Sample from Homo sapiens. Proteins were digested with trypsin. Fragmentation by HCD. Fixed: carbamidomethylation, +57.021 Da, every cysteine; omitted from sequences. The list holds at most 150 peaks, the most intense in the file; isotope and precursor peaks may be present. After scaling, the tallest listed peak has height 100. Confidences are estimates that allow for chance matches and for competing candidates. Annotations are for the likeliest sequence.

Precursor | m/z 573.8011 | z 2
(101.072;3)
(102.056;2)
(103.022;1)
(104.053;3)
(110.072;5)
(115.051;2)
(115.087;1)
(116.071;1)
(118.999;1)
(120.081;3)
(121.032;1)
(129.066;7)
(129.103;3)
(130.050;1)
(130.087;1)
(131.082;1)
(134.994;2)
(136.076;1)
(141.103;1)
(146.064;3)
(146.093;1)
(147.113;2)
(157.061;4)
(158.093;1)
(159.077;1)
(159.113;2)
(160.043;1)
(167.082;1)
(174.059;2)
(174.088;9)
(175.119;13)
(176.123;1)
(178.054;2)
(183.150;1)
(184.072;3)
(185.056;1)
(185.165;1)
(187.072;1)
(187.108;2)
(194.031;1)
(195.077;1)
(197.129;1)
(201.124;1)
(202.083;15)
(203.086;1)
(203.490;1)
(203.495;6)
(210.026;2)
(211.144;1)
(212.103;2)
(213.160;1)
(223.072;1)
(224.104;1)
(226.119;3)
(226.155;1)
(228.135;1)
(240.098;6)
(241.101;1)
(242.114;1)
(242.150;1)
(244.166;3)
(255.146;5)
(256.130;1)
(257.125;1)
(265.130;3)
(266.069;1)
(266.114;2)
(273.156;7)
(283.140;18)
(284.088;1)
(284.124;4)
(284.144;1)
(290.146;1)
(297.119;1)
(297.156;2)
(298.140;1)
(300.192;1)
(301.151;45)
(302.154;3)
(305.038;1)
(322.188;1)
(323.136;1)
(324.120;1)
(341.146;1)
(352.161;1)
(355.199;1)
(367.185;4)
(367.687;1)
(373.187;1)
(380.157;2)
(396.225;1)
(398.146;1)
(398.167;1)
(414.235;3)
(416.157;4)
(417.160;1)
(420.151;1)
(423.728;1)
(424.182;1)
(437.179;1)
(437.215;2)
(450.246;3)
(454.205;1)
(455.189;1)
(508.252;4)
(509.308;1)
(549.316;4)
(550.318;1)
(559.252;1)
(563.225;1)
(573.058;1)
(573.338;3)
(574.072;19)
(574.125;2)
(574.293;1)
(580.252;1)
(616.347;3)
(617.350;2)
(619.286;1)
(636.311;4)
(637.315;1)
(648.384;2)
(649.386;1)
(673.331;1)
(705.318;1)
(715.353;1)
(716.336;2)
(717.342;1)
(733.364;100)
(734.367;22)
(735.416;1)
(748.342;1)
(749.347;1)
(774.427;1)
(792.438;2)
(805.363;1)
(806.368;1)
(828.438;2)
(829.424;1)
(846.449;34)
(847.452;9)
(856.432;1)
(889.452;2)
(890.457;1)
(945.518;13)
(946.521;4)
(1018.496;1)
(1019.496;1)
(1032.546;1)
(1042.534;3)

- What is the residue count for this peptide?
  Number of residues: 10.

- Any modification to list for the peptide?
  No, none.

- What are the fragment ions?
  175.119 (y1); 290.146 (y2); 437.215 (y3); 508.252 (y4); 636.311 (y5); 733.364 (y6); 367.185 (y6(2+)); 846.449 (y7); 423.728 (y7(2+)); 945.518 (y8); 1032.546 (y9); 202.083 (b2); 301.151 (b3); 414.235 (b4); 158.093 (y1-NH3); 619.286 (y5-NH3); 715.353 (y6-H2O); 716.336 (y6-NH3); 828.438 (y7-H2O); 829.424 (y7-NH3); 184.072 (b2-H2O); 185.056 (b2-NH3); 283.140 (b3-H2O); 284.124 (b3-NH3); 396.225 (b4-H2O); 174.088 (a2); 273.156 (a3); 159.113 (int. SV-CO); 183.150 (int. LP-CO); 185.165 (int. VL-CO); 187.108 (int. SV); 211.144 (int. LP); 213.160 (int. VL); 226.119 (int. PQ); 297.156 (int. PQA); 300.192 (int. SVL); 559.252 (int. PQAFD); 101.072 (Imm-Q); 120.081 (Imm-F); 176.123 (y1 iso1); 203.086 (b2 iso1); 284.144 (b3-H2O iso1); 302.154 (b3 iso1); 367.687 (y6(2+) iso1); 637.315 (y5 iso1); 717.342 (y6-NH3 iso1); 734.367 (y6 iso1); 847.452 (y7 iso1); 946.521 (y8 iso1)

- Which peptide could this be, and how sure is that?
  - NSVLPQAFDR, high

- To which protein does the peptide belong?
  Homeobox protein Hox-C11 (HOXC11, O43248), residues 144 to 153.

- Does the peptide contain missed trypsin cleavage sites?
  No missed sites.

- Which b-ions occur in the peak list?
  b2, b3 and b4.